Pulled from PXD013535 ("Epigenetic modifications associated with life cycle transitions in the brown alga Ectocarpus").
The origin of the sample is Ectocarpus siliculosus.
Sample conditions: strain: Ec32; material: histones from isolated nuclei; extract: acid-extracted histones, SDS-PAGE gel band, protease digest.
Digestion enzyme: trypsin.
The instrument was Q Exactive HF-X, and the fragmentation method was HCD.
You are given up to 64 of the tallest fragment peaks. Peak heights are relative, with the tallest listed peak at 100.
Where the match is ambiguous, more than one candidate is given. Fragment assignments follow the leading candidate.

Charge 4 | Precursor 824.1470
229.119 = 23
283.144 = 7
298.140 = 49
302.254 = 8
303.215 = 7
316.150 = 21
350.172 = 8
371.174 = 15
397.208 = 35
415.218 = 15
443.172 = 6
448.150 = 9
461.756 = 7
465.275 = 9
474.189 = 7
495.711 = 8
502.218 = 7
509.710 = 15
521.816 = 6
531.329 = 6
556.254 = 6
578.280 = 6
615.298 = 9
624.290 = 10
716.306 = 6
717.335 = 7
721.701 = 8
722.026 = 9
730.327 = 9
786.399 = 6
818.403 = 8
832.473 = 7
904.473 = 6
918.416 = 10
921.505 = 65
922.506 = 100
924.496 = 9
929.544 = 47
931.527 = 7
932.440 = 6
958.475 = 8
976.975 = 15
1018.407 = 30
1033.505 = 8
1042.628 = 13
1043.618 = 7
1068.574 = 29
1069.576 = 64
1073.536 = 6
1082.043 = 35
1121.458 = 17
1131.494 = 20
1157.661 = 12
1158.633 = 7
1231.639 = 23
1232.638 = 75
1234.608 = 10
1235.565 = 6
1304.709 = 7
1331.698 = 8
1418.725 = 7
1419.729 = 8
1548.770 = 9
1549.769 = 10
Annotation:
303.215: y(2)
371.174: internal PLC(+57.02)
443.172: internal PC(+57.02)GGA
448.150: b(4)
465.275: y(8)^2
474.189: b(9)^2
502.218: internal PLC(+57.02)M
509.710: b(10)^2
521.816: y(9)^2
531.329: y(4)
556.254: internal PC(+57.02)GGAI
615.298: internal PLC(+57.02)MI
721.701: y(18)^3
730.327: internal PLC(+57.02)MID
929.544: y(8)
976.975: y(16)^2
1018.407: b(10)
1033.505: y(17)^2
1042.628: y(9)
1073.536: y(18)-NH3^2
1082.043: y(18)^2
1131.494: b(11)
1157.661: y(10)
1304.709: y(11)
1548.770: y(13)
1549.769: y(13) 13C
Proposed peptide: M(+15.99)DNAKPC(+57.02)GGAIPLC(+57.02)MIDEFDLPTSIIDRK, 0.99
Modifications: oxidation on M1, carbamidomethylation on C7 and carbamidomethylation on C14
Monoisotopic mass: 3292.5600 Da
Precursor error: -0.3 ppm
Intensity explained: 32%
Bonds covered: 13 of 28
Source protein: Geranylgeranyl diphosphate reductase, chloroplastic (GGR, D7FRX5)
Taxon: Ectocarpus siliculosus
Neutral mass: 3292.559 Da
Residues the ladder does not order: M1-A4, K5-G9, C14-I16, D17-E18, P22-I25, I26-D27, R28-K29